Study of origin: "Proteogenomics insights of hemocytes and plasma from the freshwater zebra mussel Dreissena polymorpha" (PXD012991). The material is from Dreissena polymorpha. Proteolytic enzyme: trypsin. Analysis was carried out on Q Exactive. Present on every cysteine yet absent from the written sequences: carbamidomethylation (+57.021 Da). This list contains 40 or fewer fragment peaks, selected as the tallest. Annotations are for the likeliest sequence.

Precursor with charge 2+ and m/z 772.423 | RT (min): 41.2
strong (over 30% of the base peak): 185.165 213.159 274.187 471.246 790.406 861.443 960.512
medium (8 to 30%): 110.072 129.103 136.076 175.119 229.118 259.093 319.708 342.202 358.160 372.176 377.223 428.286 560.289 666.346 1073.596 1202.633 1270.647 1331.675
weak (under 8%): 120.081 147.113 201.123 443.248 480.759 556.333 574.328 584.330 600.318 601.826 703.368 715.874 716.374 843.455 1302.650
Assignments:
y1 175.119
y2 274.187
y5 574.328
y6 703.368
y7 790.406
y8 861.443
y9 960.512
y9^2 480.759
y10 1073.596
y11 1202.633
y11^2 601.826
y12 1331.675
y12^2 666.346
y13^2 715.874
b2 213.159
b3 342.202
b4 471.246
b5 584.330
b12 1270.647
a2 185.165
a4 443.248
a5 556.333
internal VE-CO 201.123
internal VE 229.118
internal EE 259.093
internal VEE 358.160
internal EEI 372.176
y13^2+i 716.374
Suggested sequence: IVEEIVASEKGDVR (0.99)
Modifications: none; Formula: C66H114N18O24; Calculated monoisotopic mass: 1542.8253 Da; Organism: Dreissena polymorpha